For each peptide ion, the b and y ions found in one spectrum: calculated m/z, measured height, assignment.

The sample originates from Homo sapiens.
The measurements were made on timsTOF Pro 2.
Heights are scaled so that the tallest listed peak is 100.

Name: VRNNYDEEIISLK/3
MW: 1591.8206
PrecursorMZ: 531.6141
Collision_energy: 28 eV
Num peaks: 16
347.229 43 y3
370.220 49 b3
460.313 48 y4
484.263 57 b4
510.723 31 b8++
555.290 11 y9++
573.397 66 y5
647.326 58 b5
702.440 39 y6
762.353 100 b6
831.482 42 y7
891.396 21 b7
946.509 40 y8
1020.438 13 b8
1109.573 16 y9
1333.638 5 b11

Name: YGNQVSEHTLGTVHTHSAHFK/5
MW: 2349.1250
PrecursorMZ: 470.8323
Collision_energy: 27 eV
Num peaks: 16
294.181 49 y2
414.212 85 y7++
431.240 62 y3
463.194 100 b4
482.741 99 y8++
502.277 33 y4
582.799 81 y10++
589.309 57 y5
611.310 96 y11++
644.302 85 b12++
726.368 33 y6
786.905 39 y14++
827.416 75 y7
851.426 78 y15++
944.477 13 y17++
964.475 63 y8

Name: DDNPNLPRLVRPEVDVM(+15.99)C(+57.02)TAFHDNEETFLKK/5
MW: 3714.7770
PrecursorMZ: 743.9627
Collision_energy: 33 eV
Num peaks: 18
345.104 33 b3
388.292 33 y3
535.360 24 y4
556.200 36 b5
630.815 36 y10++
636.408 16 y5
704.349 48 y11++
739.867 47 y12++
790.391 43 y13++
865.945 38 b15++
870.406 100 y14++
915.479 61 b16++
943.924 26 y15++
988.997 39 b17++
993.458 34 y16++
1123.563 30 y9
1155.054 18 b20++
1260.622 48 y10

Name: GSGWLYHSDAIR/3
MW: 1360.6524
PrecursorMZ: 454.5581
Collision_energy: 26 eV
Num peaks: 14
349.683 71 y6++
359.240 33 y3
388.162 8 b4
431.214 36 y7++
474.267 27 y4
487.756 100 y8++
561.299 74 y5
580.796 45 y9++
609.307 60 y10++
664.309 24 b6
698.358 50 y6
861.421 48 y7
974.505 27 y8
1003.427 21 b9

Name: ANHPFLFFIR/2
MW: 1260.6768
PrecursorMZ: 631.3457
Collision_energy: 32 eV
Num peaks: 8
323.146 83 b3
435.271 65 y3
582.340 20 y4
695.424 85 y5
842.492 100 y6
939.545 100 y7
974.488 57 b8
1076.604 43 y8

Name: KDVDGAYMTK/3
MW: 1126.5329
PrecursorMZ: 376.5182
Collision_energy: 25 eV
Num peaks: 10
248.160 25 y2
307.154 49 y5++
343.198 100 b3
379.201 69 y3
458.225 41 b4
515.246 26 b5
542.264 76 y4
586.283 15 b6
613.301 28 y5
670.323 29 y6

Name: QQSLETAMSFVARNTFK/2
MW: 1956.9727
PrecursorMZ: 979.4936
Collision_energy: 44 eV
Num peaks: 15
344.156 100 b3
509.272 42 y4
586.283 53 b5
665.373 67 y5
687.331 82 b6
736.410 51 y6
835.478 44 y7
889.408 71 b8
982.547 18 y8
1069.579 75 y9
1200.619 18 y10
1271.656 40 y11
1293.614 95 b12
1372.704 47 y12
1501.747 44 y13

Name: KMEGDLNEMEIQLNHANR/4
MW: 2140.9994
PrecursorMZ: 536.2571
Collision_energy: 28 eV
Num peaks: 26
289.162 8 y2
306.154 18 y5++
360.199 19 y3
362.696 18 y6++
389.185 22 b3
394.684 15 b7++
426.725 11 y7++
446.207 10 b4
459.205 16 b8++
483.267 37 y8++
497.258 12 y4
547.789 36 y9++
561.234 100 b5
611.301 45 y5
613.309 64 y10++
674.318 53 b6
677.830 38 y11++
724.385 54 y6
734.852 8 y12++
788.361 17 b7
852.443 51 y7
917.403 50 b8
965.528 17 y8
1094.570 12 y9
1177.486 4 b10
1225.611 7 y10

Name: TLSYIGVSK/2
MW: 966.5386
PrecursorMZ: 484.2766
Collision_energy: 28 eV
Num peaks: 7
302.171 9 b3
333.213 8 y3
390.235 14 y4
503.319 18 y5
666.382 22 y6
753.414 100 y7
866.498 11 y8

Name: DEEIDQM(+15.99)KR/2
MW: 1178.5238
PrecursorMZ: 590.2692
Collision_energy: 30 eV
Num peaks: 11
245.077 55 b2
303.214 20 y2
374.119 80 b3
487.203 53 b4
578.308 56 y4
602.230 35 b5
693.335 59 y5
730.289 36 b6
806.419 100 y6
935.461 48 y7
1005.419 37 b8

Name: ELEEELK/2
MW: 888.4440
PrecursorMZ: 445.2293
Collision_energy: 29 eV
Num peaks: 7
243.134 15 b2
260.197 15 y2
389.239 22 y3
501.219 7 b4
518.282 32 y4
647.325 100 y5
760.409 31 y6

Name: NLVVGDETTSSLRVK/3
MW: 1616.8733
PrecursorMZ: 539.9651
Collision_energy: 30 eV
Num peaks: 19
327.203 28 b3
426.271 47 b4
510.788 6 y9++
515.366 42 y4
568.301 46 y10++
596.812 43 y11++
598.320 25 b6
602.398 67 y5
646.346 100 y12++
689.430 65 y6
695.880 87 y13++
736.391 40 b14++
752.422 22 y14++
790.478 44 y7
828.410 38 b8
891.526 31 y8
1020.568 14 y9
1135.595 23 y10
1192.617 35 y11